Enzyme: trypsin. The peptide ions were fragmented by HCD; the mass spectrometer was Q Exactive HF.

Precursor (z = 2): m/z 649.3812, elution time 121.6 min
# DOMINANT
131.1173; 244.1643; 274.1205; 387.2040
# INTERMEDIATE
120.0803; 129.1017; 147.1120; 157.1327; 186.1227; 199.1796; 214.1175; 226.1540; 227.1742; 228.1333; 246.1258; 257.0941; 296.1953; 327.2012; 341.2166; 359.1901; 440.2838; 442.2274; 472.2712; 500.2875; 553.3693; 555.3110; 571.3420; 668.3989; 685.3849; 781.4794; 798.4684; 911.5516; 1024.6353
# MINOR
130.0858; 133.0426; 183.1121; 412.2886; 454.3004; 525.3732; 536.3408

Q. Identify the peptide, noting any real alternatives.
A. LC[Carbamidomethyl]LLLNVIDPK
Estimated probability: 0.99

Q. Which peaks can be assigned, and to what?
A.
y2	244.16
b2	274.12
b3	387.20
a2	246.13
y7	798.47
y8	911.55
y9	1024.64
y6	685.38
y3	359.19
int LLNV	440.28
y1-H2O	129.10
int LNV	327.20
y2-H2O	226.15
y1	147.11
int LN	228.13
y4	472.27
int LLN	341.22
b4	500.29
int NVID	442.23
int LL-CO	199.18
int NV-CO	186.12
y5	571.34
int NV	214.12
int LL	227.17
y1-NH3	130.09
int LLLN	454.30
immonium C(cam)	133.04

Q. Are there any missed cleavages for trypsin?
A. Count: 0.

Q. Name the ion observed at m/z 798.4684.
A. m/z 798.4684 corresponds to y7, i.e. the last 7 residues (LNVIDPK), charge 1+.